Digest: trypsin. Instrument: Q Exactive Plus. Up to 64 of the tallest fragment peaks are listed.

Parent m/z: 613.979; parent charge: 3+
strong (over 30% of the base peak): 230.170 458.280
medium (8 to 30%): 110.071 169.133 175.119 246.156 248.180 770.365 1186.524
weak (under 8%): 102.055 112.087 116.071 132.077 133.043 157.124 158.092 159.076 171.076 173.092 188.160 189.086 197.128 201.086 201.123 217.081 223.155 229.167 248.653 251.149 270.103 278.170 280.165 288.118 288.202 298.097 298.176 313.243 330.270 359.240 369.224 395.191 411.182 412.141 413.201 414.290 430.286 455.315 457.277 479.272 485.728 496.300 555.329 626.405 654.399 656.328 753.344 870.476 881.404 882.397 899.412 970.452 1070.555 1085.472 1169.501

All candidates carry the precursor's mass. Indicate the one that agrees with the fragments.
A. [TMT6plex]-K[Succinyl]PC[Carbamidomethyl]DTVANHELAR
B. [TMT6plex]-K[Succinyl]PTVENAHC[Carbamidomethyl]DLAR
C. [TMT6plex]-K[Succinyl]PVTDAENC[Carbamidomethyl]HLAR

Select C ([TMT6plex]-K[Succinyl]PVTDAENC[Carbamidomethyl]HLAR). Matched b and y ions stand at 6 for A, 7 for B and 18 for C.

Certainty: strong, 90%
Peak assignments: y_1 175.119 | y_2 246.156 | y_3 359.240 | y_4 496.300 | y_4(2+) 248.653 | y_5 656.328 | y_6 770.365 | y_7 899.412 | y_8 970.452 | y_8(2+) 485.728 | y_9 1085.472 | y_10 1186.524 | b_1 458.280 | b_2 555.329 | b_2(2+) 278.170 | b_3 654.399 | b_5 870.476 | b_7 1070.555 | y_1-17 158.092 | y_4-17 479.272 | y_6-17 753.344 | y_7-18 881.404 | y_10-17 1169.501 | b_4-18(2+) 369.224 | a_1 430.286 | a_3 626.405 | int. PV-28 169.133 | int. AE-28 173.092 | int. TD-28 189.086 | int. PV 197.128 | int. AE 201.086 | int. VT 201.123 | int. TD 217.081 | int. HL-28 223.155 | int. HL 251.149 | int. C[Carbamidomethyl]H-28 270.103 | int. PVT-18 280.165 | int. TDA 288.118 | int. C[Carbamidomethyl]H 298.097 | int. PVT 298.176 | int. C[Carbamidomethyl]HL 411.182 | int. NC[Carbamidomethyl]H 412.141 | int. PVTD 413.201 | imm E 102.055 | imm H 110.071 | imm R-17 112.087 | imm C(cam) 133.043 | whole tag 230.170